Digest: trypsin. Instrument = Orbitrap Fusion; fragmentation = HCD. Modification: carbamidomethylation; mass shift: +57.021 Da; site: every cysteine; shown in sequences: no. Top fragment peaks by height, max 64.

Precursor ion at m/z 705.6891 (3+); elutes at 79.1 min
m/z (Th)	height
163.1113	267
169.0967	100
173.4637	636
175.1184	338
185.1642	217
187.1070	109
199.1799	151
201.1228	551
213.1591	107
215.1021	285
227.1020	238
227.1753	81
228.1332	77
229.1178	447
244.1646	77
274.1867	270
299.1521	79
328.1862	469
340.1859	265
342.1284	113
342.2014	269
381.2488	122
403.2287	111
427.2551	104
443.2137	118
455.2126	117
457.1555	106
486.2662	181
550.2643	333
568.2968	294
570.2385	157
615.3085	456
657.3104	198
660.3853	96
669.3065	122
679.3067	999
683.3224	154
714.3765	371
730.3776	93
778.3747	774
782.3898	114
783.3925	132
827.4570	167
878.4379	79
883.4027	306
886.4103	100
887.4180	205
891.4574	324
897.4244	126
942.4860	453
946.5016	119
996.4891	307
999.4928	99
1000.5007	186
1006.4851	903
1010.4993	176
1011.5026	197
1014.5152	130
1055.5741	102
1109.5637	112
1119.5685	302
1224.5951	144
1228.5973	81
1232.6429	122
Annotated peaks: y1 = 175.1184, y2 = 274.1867, y3 = 403.2287, y4 = 550.2643, y5 = 679.3067, y6 = 778.3747, y7 = 891.4574, y8 = 1006.4851, y9 = 1119.5685, y10 = 1232.6429, b2 = 215.1021, b3 = 328.1862, b4 = 427.2551, b6 = 657.3104, b8 = 883.4027, b9 = 996.4891, b10 = 1109.5637, b11 = 1224.5951, y4-CH4SO = 486.2662, y5-CH4SO = 615.3085, y6-CH4SO = 714.3765, y7-CH4SO = 827.4570, y8-CH4SO = 942.4860, y9-CH4SO = 1055.5741, y17-H2O 2+ = 999.4928, a2 = 187.1070, int LV-CO = 185.1642, int LI-CO = 199.1799, int DL-CO = 201.1228, int LV = 213.1591, int PE = 227.1020, int LI = 227.1753, int DL = 229.1178, int PEL = 340.1859, int DPE = 342.1284, int LID = 342.2014, int DLVD = 443.2137, int DPEL = 455.2126, int DDPE = 457.1555, int PELID = 568.2968
Peptide: VDLVDDPELIDLVEM[Oxidation]EVR, very high, 98%
Molecular formula: C91H151N21O34S | Intensity explained: 76% | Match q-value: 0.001 | Observed mass: 2114.045 Da